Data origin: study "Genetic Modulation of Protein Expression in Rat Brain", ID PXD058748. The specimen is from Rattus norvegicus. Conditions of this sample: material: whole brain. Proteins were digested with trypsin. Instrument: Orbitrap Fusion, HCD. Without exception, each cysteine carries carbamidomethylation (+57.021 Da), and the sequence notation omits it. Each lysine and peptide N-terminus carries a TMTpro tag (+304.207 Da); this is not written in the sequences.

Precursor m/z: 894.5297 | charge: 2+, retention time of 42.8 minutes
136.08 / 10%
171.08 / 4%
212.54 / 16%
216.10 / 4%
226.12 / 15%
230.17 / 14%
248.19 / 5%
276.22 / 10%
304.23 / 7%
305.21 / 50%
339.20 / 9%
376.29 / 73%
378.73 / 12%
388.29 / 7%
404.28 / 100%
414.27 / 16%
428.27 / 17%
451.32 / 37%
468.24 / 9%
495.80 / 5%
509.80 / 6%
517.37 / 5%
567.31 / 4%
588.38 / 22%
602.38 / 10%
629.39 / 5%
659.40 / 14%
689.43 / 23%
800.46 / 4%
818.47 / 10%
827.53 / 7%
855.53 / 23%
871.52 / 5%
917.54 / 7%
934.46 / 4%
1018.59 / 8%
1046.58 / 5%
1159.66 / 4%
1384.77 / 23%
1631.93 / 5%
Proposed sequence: VPQIEVETHK (confident, 99%)
Molecular formula: C68[13C]14H136N16[15N]4O23; Precursor error: +0.6 ppm; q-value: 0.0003; Measured neutral mass: 1787.045 Da
Peaks accounted for:
mz,ion
451.32,y1
588.38,y2
689.43,y3
818.47,y4
917.54,y5
1046.58,y6
1159.66,y7
1384.77,y9
404.28,b1
629.39,b3
871.52,b5
800.46,y4-H2O
376.29,a1
226.12,internal-PQ
339.20,internal-PQI
468.24,internal-PQIE
567.31,internal-PQIEV
305.21,intact tag